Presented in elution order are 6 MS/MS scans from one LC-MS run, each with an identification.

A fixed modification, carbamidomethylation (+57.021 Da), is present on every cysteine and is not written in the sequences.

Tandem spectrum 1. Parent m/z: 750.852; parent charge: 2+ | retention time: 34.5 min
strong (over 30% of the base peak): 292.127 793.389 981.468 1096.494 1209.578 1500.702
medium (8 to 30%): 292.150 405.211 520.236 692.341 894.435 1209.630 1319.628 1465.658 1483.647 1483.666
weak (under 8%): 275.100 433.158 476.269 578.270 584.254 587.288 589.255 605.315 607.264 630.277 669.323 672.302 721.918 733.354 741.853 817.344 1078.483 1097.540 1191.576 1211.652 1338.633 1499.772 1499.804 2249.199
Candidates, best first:
#1 YQIDSTTSEDTIK (firm, 99%)
Fragment annotation: 275.10 [b2-NH3], 292.13 [b2], 405.21 [b3], 476.27 [y4], 520.24 [b4], 589.26 [b5-H2O], 605.32 [y5], 607.26 [b5], 669.32 [y12^2], 692.34 [y6], 741.85 [p-H2O^2], 793.39 [y7], 894.44 [y8], 981.47 [y9], 1078.48 [y10-H2O], 1096.49 [y10], 1191.58 [y11-H2O], 1209.58 [y11], 1319.63 [y12-H2O], 1500.70 [p]

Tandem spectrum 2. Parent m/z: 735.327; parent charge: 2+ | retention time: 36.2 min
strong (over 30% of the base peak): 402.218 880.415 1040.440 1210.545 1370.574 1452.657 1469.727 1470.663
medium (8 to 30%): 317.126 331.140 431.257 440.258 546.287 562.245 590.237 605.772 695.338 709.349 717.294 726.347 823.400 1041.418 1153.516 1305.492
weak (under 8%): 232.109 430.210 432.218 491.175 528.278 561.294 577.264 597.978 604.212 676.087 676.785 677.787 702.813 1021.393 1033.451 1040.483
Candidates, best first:
#1 VCGLCGNYDGNIK (firm, 99%)
Fragment annotation: 232.11 [a2], 317.13 [b3], 331.14 [int. CGL], 402.22 [a4], 430.21 [b4], 431.26 [y4], 491.18 [int. CGLC], 528.28 [y5-H2O], 546.29 [y5], 562.25 [a5], 577.26 [y10^2], 590.24 [b5], 605.77 [y11^2], 676.79 [y12-H2O^2], 709.35 [y6], 823.40 [y7], 880.42 [y8], 1021.39 [b9-H2O], 1040.44 [y9], 1153.52 [y10], 1210.55 [y11], 1370.57 [y12]

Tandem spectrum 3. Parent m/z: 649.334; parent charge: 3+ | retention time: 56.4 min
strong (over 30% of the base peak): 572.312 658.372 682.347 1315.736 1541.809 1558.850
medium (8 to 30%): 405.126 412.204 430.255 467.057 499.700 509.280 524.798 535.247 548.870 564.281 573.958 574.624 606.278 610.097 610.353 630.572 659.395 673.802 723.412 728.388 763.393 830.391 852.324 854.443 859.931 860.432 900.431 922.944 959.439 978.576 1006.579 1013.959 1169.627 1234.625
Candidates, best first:
#1 LNCNEPGLRPLPGAFYK (good, 90%)
Fragment annotation: 524.80 [y9^2], 658.37 [y12^2], 682.35 [y6], 859.93 [y15^2], 860.43 [y15^2 isotope], 900.43 [b16^2], 1315.74 [y12], 1541.81 [y14-NH3], 1558.85 [y14]

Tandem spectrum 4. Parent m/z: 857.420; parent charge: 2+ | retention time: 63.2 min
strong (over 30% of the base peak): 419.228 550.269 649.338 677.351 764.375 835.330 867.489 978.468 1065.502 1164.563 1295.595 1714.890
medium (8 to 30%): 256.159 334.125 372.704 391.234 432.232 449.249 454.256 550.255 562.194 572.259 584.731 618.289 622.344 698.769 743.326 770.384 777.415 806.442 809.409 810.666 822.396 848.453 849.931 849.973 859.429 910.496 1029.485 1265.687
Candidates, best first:
#1 AALYMVSDVSDASGSIK (good, 90%)
Fragment annotation: 391.23 [a4], 419.23 [b4], 432.23 [y9^2], 550.27 [b5], 649.34 [b6], 677.35 [y7], 764.38 [y8], 978.47 [y10], 1065.50 [y11], 1164.56 [y12], 1295.60 [y13]

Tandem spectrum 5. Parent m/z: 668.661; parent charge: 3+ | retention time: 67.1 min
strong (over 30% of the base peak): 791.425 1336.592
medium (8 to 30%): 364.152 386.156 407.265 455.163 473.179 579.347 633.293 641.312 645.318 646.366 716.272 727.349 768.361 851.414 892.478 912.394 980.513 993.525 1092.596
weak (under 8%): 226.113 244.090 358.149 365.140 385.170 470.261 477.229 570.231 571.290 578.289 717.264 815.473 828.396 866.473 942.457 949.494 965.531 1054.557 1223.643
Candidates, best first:
#1 DQPQCSPVVTTPDTAIFK (good, 90%)
Fragment annotation: 244.09 [b2], 385.17 [int. PDTA], 407.27 [y3], 473.18 [int. PQCS], 570.23 [int. PQCSP], 579.35 [y5], 716.27 [b6], 791.43 [y7], 892.48 [y8], 912.39 [b8], 993.53 [y9], 1092.60 [y10]

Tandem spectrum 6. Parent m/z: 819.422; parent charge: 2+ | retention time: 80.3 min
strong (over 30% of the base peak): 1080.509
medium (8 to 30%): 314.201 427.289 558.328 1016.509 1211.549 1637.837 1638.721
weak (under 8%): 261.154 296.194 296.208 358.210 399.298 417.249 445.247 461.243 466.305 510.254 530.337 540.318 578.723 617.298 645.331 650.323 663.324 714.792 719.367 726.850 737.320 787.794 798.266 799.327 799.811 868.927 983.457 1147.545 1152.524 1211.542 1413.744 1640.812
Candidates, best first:
#1 ISLLMPEM[Oxidation]FVAGSAR (good, 90%)
Fragment annotation: 296.19 [b3-H2O], 427.29 [b4], 445.25 [int. SLLM], 461.24 [y5], 530.34 [a5], 540.32 [b5-H2O], 558.33 [b5], 719.37 [y13^2], 983.46 [y9], 1016.51 [y10-CH4SO], 1080.51 [y10], 1147.55 [y11-CH4SO], 1211.55 [y11], 1637.84 [p]

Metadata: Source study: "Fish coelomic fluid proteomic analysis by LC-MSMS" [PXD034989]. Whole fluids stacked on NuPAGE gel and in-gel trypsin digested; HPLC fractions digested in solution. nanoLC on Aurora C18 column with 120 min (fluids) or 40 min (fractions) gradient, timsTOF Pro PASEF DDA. Proteins were subjected to digestion with trypsin. Spectrometer: timsTOF Pro.